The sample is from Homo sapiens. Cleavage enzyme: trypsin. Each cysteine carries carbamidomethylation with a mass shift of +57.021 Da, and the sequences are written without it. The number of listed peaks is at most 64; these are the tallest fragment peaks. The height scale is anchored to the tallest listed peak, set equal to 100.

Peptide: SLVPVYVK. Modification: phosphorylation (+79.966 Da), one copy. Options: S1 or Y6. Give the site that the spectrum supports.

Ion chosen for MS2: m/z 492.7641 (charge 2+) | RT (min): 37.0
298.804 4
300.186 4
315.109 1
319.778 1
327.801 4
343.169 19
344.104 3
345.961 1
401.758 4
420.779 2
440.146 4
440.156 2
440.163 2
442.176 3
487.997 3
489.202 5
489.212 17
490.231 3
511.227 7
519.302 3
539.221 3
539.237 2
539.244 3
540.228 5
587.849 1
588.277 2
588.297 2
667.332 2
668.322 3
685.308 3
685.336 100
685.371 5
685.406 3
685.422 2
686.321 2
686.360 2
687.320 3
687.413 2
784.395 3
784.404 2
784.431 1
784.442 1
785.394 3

When tested against y5^2 at 343.169, y3 at 489.212 and y5 at 685.336, the placement at Y6 holds and the placement at S1 does not. Y6 carries the modification: SLVPVY[+79.9663]VK.

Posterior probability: 95%
Explained peaks: 300.186 is b3; 343.169 is y5^2; 440.156 is PVY[+79.9663] internal; 442.176 is VY[+79.9663]V internal; 489.212 is y3; 588.277 is y4; 685.336 is y5; 784.404 is y6